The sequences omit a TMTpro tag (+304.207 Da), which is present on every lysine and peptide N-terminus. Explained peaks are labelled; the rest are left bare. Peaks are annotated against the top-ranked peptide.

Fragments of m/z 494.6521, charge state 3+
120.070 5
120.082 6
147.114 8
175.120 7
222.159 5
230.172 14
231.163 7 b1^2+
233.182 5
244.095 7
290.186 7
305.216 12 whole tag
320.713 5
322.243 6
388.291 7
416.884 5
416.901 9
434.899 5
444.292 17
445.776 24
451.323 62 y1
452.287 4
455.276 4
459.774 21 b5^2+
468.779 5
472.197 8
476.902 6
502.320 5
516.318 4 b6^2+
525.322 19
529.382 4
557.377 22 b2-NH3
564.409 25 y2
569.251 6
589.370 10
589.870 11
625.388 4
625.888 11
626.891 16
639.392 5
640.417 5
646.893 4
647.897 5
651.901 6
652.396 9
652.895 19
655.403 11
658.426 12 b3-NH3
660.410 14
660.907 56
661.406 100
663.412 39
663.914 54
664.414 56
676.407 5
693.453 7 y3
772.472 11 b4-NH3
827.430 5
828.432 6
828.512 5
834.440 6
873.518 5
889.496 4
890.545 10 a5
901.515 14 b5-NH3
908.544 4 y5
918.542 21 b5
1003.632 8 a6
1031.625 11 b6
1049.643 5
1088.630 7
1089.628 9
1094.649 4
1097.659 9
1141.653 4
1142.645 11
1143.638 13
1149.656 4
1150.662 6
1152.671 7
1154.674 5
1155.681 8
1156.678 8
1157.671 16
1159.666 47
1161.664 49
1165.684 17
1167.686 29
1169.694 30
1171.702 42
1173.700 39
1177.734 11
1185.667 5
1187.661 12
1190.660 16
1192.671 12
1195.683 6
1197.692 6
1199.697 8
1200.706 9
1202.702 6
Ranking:
* RLTNELK, probability 95%
Mods: only the fixed ones; Elemental formula: C53[13C]14H118N14[15N]4O18; Explained intensity: 18%; Backbone bonds with an ion: 5 of 6; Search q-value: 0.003; From protein: Tropomyosin 1, alpha (Tpm1, E9Q452); Organism: Mus musculus; Residues whose order the peaks leave open: T3-N4

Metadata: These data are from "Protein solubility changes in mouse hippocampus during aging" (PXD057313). Sample source (organism): Mus musculus. Sample conditions: run type: fraction series; material: hippocampus; fraction: 6. Peptides were produced with trypsin as the protease. Instrument: Orbitrap Exploris 480; fragmentation: HCD.